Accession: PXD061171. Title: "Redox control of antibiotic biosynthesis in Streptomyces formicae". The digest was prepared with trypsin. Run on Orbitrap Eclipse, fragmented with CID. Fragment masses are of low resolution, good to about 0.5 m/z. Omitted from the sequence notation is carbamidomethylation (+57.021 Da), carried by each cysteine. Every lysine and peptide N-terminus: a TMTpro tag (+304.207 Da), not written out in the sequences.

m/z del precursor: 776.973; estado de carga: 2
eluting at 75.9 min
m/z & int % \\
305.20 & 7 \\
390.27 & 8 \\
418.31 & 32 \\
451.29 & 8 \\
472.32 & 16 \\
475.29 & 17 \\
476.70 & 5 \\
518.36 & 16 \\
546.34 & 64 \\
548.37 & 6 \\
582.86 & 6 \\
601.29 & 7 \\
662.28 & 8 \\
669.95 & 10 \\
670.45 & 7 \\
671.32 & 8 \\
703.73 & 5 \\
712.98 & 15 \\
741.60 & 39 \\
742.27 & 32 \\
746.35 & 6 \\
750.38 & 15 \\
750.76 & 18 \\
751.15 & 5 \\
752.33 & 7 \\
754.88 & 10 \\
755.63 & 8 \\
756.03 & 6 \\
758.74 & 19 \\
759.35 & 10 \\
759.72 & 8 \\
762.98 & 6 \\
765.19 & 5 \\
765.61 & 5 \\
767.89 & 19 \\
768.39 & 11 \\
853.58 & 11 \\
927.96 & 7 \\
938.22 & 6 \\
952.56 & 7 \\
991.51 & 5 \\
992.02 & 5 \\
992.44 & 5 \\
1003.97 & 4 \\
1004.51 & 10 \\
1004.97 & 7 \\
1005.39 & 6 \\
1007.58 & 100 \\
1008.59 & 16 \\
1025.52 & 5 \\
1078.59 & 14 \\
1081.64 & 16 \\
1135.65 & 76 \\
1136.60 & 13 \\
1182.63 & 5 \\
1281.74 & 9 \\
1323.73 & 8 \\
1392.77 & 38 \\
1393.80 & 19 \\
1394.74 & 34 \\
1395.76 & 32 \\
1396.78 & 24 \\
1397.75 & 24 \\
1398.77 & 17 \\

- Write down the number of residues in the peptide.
  It contains 12 residues.

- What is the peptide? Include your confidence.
  LGAPPLVETVPR [0.99]

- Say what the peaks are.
  y4+ (472.32), y5+ (601.29), y9+ (1007.58), y10+ (1078.59), y11+ (1135.65), b1+ (418.31), b2+ (475.29), b3+ (546.34), b6+ (853.58), b7+ (952.56), b8+ (1081.64), b9+ (1182.63), b10+ (1281.74), a1+ (390.27), a3+ (518.36), p-H2O++ (767.89), y9+ iso1 (1008.59), y11+ iso1 (1136.60)

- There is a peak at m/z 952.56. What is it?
  m/z 952.56 is identified as b7+, representing the first 7 residues (LGAPPLV), charge 1+.